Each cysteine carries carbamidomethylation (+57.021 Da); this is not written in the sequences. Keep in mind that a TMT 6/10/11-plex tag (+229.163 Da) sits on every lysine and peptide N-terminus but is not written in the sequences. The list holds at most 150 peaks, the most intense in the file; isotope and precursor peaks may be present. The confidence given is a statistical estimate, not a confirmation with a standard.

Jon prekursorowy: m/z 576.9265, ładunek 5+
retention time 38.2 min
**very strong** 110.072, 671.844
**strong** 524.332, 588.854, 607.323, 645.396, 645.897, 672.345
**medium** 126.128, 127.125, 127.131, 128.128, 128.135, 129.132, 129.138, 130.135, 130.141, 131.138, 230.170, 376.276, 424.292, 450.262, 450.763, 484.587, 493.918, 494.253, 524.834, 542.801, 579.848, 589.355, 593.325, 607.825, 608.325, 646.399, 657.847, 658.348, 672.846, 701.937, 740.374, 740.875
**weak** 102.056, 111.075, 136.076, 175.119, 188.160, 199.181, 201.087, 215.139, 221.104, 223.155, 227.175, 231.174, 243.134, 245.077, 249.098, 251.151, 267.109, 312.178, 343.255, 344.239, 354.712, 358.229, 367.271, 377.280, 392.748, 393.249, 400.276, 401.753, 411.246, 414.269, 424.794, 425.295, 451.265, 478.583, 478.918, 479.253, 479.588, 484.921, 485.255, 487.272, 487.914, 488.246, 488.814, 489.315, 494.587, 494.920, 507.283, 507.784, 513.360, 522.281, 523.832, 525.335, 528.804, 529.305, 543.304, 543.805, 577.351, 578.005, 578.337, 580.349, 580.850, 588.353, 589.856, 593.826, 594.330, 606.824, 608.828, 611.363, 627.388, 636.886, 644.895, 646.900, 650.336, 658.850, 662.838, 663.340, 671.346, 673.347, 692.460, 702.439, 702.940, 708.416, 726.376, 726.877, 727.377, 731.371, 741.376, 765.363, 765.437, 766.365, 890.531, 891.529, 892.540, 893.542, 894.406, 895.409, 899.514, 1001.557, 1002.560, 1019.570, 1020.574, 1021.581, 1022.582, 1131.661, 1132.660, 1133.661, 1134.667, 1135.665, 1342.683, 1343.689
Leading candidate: LGLRNDNAEEHLLEAENKK - 0.90
Elemental formula: C116[13C]12H213N32[15N]3O39; Monoisotopic mass: 2879.6074 Da; Precursor mass error: -3.9 ppm; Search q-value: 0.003; Protein match: B-cell receptor-associated protein 29 (Bcap29, Q61334)
Peak assignments:
m/z 110.07: imm H
m/z 645.40: y7^2
m/z 588.85: y6^2
m/z 524.33: y5^2
m/z 645.90: y7^2+i
m/z 230.17: tag ion
m/z 130.14: tag reporter
m/z 128.13: tag reporter
m/z 589.36: y6^2+i
m/z 129.14: tag reporter
m/z 130.14: tag reporter
m/z 128.14: tag reporter
m/z 127.13: tag reporter
m/z 126.13: tag reporter
m/z 127.13: tag reporter
m/z 129.13: tag reporter
m/z 524.83: y5^2+i
m/z 424.29: y3^2
m/z 701.94: y8^2
m/z 376.28: y1
m/z 579.85: y6-H2O^2
m/z 646.40: y7^2+2i
m/z 131.14: tag reporter
m/z 488.81: y4^2
m/z 102.06: imm E
m/z 702.44: y8^2+i
m/z 589.86: y6^2+2i
m/z 580.35: y6-H2O^2+i
m/z 525.34: y5^2+2i
m/z 111.08: imm H+i
m/z 489.32: y4^2+i
m/z 513.36: b3
m/z 400.28: b2
m/z 424.79: y3^2+i
m/z 662.84: b10-NH3^2
m/z 343.26: b1
m/z 646.90: y7^2+3i
m/z 702.94: y8^2+2i
m/z 367.27: y2^2
m/z 671.35: b10^2
m/z 580.85: y6-H2O^2+2i
m/z 636.89: y7-NH3^2
m/z 731.37: b11-NH3^2
m/z 231.17: tag ion+i
m/z 899.51: y11^2
m/z 377.28: y1+i
m/z 663.34: b10-NH3^2+i
m/z 425.30: y3^2+2i
Further peaks fit a co-eluting peptide: QEYDEAGPSIVHR, 3+, precursor 577.30. Ions: y1 175.12, y2 312.18, y3 411.25, b2 487.27, y5 611.36, b3 650.34, y6 708.42, b4 765.36, y7 765.44, b5 894.41

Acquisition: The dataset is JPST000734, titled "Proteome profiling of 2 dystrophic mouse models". Sample origin: Mus musculus. Conditions of this sample: strain: C57BL/6 background; material: tibialis anterior muscle; health: mixed: healthy and Duchenne muscular dystrophy models; time: 80 weeks of age; multiplexed genotypes: wild type, mdx, mdx52 (3 mice each); fraction: IEF fraction 62. The proteins had been digested by trypsin. Acquisition details: instrument Q Exactive, fragmentation HCD.